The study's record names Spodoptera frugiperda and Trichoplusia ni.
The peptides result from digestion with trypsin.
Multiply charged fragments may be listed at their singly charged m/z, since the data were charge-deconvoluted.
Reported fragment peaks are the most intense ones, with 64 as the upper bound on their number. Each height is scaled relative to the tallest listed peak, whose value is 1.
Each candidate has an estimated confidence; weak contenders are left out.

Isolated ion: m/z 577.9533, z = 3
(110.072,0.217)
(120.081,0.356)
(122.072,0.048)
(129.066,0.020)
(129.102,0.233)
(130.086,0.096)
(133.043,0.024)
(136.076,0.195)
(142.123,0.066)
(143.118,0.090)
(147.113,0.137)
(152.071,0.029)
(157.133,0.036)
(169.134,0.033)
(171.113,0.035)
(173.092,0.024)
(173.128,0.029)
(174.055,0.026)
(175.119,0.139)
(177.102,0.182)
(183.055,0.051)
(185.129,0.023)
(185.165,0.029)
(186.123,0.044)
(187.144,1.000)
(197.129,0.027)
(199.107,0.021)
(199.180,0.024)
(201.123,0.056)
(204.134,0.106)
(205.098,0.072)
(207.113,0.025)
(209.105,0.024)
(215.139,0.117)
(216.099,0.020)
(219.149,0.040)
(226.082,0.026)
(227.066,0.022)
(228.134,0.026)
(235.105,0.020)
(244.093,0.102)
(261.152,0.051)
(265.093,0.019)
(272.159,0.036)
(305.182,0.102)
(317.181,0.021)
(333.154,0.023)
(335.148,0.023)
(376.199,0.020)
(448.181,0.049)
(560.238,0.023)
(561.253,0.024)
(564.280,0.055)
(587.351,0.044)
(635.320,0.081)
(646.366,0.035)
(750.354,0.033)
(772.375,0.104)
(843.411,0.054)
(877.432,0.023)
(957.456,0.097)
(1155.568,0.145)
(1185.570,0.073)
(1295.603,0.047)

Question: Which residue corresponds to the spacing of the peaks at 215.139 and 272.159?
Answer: For a gap of 57.020, the match is glycine (G), with residue mass 57.021.

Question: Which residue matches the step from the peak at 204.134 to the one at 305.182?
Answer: The peaks are 101.048 apart, matching threonine (T) with residue mass 101.048.

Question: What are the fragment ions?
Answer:
y(1): 147.11
y(2): 204.13
y(3): 305.18
y(5): 564.28
y(6): 635.32
y(7): 772.38
y(8): 843.41
y(9): 957.46
y(11): 1185.57
b(2): 215.14
b(3): 272.16
y(1)-H2O: 129.10
y(1)-NH3: 130.09
y(2)-H2O: 186.12
y(12)-H2O: 1295.60
y(14)-H2O²⁺: 750.35
b(2)-H2O: 197.13
a(2): 187.14
internal IG-CO: 143.12
internal IG: 171.11
internal VT-CO: 173.13
internal GF-CO: 177.10
internal VT: 201.12
internal GF: 205.10
internal AH: 209.11
internal QD-CO: 216.10
internal IN: 228.13
internal QD: 244.09
internal GFQ: 333.15
internal GFQD: 448.18
imm H: 110.07
imm F: 120.08
imm C(cam): 133.04

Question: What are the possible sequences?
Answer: TIGFQDINAHAC[Carbamidomethyl]VTGK (confidence 99%)

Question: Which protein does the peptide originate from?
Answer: glutamate dehydrogenase [NAD(P)(+)] (LOC118269697, A0A9R0EKK9, Spodoptera frugiperda), residues 235 to 250 (not unique: other genes encoding it, 1).

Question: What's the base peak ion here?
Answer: The peak at m/z 187.144 comes from a(2), that is, the first 2 residues (TI), charge 1+, minus CO.